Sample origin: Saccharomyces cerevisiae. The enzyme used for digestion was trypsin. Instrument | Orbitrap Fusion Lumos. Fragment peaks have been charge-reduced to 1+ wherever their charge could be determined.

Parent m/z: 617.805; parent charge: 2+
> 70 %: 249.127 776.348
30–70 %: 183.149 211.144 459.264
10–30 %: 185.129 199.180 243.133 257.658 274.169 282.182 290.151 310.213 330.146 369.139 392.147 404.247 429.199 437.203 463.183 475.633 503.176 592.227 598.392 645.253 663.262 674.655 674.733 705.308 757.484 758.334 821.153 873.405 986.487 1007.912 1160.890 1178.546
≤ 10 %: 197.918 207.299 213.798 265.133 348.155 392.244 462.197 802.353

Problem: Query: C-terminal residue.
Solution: M (methionine).

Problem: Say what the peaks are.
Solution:
183.149: internal PI-CO
185.129: b2
211.144: internal PI
243.133: internal LE
249.127: y2
282.182: internal API
310.213: internal PIV
330.146: internal EFA-H2O
348.155: internal EFA
392.147: internal DEF
429.199: b4
459.264: y4
463.183: internal DEFA
705.308: b6
758.334: b7-H2O
776.348: b7
873.405: b8
986.487: b9

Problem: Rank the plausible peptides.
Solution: ALEDEFAPIVM
Assignment confidence: 99%
Other possibilities: n/a